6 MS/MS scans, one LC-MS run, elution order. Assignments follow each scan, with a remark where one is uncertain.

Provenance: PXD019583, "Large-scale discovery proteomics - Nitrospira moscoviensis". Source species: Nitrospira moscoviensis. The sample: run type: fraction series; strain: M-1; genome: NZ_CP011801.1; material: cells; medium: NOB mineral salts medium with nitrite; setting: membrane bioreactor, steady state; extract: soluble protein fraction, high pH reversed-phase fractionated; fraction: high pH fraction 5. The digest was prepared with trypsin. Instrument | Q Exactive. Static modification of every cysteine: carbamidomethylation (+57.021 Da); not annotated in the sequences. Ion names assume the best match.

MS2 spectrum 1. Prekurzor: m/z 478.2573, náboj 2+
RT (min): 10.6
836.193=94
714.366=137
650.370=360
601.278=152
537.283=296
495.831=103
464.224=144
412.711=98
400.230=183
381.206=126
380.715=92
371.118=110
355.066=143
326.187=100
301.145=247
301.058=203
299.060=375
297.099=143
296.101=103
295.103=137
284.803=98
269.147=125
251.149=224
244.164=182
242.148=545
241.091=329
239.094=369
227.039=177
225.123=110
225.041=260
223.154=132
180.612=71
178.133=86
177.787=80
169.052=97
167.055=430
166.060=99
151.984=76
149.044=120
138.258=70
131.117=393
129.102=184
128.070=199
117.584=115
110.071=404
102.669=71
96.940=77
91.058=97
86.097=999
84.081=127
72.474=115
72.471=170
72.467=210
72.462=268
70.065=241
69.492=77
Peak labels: 464.224: y4; 601.278: y5 +H; 301.145: y5 2+; 714.366: y6 +L; 242.148: b2 +LQ; 400.230: y4-CH4SO; 537.283: y5-CH4SO; 269.147: y5-CH4SO 2+; 650.370: y6-CH4SO; 225.123: b2-NH3; 86.097: Imm-L/I; 110.071: Imm-H
Best candidate: LQLHAM(ox)AR, 0.90
Elemental formula: C40H70N14O11S | Mass error: -7.2 ppm | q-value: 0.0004

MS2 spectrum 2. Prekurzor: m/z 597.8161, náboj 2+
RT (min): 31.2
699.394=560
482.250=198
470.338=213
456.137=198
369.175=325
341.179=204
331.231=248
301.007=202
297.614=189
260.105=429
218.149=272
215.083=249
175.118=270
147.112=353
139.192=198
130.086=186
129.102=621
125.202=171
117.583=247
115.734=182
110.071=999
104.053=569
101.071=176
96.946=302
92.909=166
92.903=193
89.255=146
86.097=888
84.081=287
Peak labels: 147.112: y1 +K; 218.149: y2 +A; 331.231: y3 +L; 699.394: y7; 260.105: b3 +GAM; 129.102: y1-H2O; 130.086: y1-NH3; 101.071: a2; 369.175: internal PGDV; 84.081: Imm-K-NH3; 86.097: Imm-L/I; 104.053: Imm-M; 110.071: Imm-H
Best candidate: GAMVHPGDVLAK, 0.90
Elemental formula: C52H87N15O15S | Mass error: -4.2 ppm | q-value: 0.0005

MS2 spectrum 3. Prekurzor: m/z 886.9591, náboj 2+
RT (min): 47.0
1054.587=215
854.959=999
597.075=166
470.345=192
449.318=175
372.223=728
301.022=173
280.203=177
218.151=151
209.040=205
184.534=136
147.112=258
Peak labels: 147.112: y1 +K; 218.151: y2 +A; 372.223: y4 +PG; 854.959: p-CH4SO 2+
Best candidate: LRENVEELVATM(ox)PGAK, 0.60

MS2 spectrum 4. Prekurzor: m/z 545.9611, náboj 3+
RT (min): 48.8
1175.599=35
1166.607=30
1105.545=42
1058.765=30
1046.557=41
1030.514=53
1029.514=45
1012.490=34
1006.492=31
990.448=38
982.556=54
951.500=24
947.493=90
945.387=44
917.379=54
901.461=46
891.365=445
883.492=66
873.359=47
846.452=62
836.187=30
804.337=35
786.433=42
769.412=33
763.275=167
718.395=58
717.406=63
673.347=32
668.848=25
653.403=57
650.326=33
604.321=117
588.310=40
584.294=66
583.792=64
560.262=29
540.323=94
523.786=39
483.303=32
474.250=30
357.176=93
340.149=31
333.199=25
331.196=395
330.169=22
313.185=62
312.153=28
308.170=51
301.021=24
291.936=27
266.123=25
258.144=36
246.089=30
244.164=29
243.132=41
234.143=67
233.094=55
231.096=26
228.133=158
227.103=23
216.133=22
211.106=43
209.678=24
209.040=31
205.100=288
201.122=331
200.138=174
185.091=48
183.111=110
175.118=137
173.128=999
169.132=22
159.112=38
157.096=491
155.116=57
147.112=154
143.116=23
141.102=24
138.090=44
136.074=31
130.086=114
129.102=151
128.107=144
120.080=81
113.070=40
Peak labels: 147.112: y1 +K; 234.143: y2 +S; 331.196: y3 +P; 560.262: y5 +ND; 673.347: y6 +L; 786.433: y7 +L; 901.461: y8 +D; 1029.514: y9 +Q; 583.792: y10 2+ +H; 668.848: y12 2+ +GL; 201.122: b2 +VT; 129.102: y1-H2O; 130.086: y1-NH3; 216.133: y2-H2O; 313.185: y3-H2O; 157.096: y3-H2O 2+; 769.412: y7-NH3; 1012.490: y9-NH3; 183.111: b2-H2O; 717.406: b7-H2O; 173.128: a2; 185.091: internal PS; 200.138: internal LN-CO; 228.133: internal LN; 258.144: internal TVG; 266.123: internal HQ; 308.170: internal GLH; 357.176: internal QDL; 584.294: y10 2+ M+1; 1030.514: y9 M+1
Best candidate: VTVGLHQDLLNDPSK, 0.99
Elemental formula: C71H118N20O24 | Mass error: -0.8 ppm | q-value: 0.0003
Likely co-fragmented peptide: TMNLEVTELGPM(ox)KR (3+), giving 175.118: y1; 233.094: b2; 604.321: y5; 947.493: y8; 1046.557: y9; 1175.599: y10

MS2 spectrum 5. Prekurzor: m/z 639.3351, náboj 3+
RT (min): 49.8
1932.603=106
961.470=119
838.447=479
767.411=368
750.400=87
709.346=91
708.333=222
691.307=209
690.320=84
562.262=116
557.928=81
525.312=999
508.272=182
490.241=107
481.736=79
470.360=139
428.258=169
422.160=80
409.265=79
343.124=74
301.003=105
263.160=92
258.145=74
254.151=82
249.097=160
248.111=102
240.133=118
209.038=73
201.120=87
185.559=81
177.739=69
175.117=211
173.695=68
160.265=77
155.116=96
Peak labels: 175.117: y1 +R; 428.258: y4 +GPV; 525.312: y5 +P; 263.160: y5 2+; 767.411: y7 +NQ; 838.447: y8 +A; 708.333: b6; 490.241: b9 2+ +LGT; 248.111: b2-H2O; 249.097: b2-NH3; 562.262: b5-NH3; 690.320: b6-H2O; 691.307: b6-NH3; 961.470: b9-H2O; 481.736: b9-NH3 2+; 240.133: internal GTV-H2O; 258.145: internal GTV
Best candidate: QHELAELGTVANQPGPVR, 0.90
Elemental formula: C82H134N26O27 | Mass error: -4.0 ppm | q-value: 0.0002

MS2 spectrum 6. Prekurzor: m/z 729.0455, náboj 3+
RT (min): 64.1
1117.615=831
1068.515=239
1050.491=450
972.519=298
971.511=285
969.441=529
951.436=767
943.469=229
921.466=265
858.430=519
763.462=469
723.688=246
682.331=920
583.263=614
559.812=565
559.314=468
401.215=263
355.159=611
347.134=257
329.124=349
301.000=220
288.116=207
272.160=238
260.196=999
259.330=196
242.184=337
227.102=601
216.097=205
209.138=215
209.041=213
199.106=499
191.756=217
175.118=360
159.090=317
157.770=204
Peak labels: 260.196: y2 +LK; 763.462: y6; 1117.615: y9 +PEQ; 559.314: y9 2+; 347.134: b3 +MNT; 583.263: b5 +VH; 682.331: b6 +V; 969.441: b9 +GET; 1068.515: b10 +V; 242.184: y2-H2O; 329.124: b3-H2O; 951.436: b9-H2O; 1050.491: b10-H2O; 199.106: internal PE-CO; 216.097: internal NT; 227.102: internal PE; 288.116: internal GET; 355.159: internal PEQ; 559.812: y9 2+ M+1
Best candidate: MNTVHVGETVPEQFKLDLK, 0.90
Elemental formula: C97H157N25O30S | Mass error: -4.7 ppm | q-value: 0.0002